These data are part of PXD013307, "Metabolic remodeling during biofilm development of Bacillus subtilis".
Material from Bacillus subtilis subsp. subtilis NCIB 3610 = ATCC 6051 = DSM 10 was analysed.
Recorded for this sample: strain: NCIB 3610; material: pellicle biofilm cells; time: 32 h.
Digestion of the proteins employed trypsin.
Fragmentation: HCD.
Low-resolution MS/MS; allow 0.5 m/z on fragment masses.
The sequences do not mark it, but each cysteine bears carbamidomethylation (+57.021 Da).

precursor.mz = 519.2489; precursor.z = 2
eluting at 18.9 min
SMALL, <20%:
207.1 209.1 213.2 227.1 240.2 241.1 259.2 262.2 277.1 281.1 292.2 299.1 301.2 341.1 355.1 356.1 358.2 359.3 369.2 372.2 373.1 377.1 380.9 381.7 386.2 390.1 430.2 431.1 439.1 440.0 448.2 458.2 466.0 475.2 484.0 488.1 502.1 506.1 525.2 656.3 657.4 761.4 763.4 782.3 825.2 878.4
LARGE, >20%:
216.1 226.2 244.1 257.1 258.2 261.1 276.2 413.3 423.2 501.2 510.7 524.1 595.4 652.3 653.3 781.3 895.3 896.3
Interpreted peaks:
- 240.2: b3-17
- 257.1: b3
- 276.2: y2
- 358.2: a4
- 369.2: b4-17
- 386.2: b4
- 423.2: y3
- 439.1: y8-18^2
- 448.2: y8^2
- 506.1: y4-18
- 524.1: y4
- 525.2: y4 M+1
- 595.4: y5
- 652.3: y6
- 653.3: y6 M+1
- 781.3: y7
- 782.3: y7 M+1
- 895.3: y8
- 896.3: y8 M+1
Putative peptide: AANEGATFEK
P(correct): 99%
Lower-ranked matches: none found
Chemical formula: C44H68N12O17 | Monoisotopic mass: 1036.4825 Da | Mass error: +0.7 ppm | Share of listed intensity explained: 40% | Bond coverage: 7 of 9 | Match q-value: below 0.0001 | Protein match: GTP pyrophosphokinase (relA, O54408) | Residues whose order the peaks leave open: E9-K10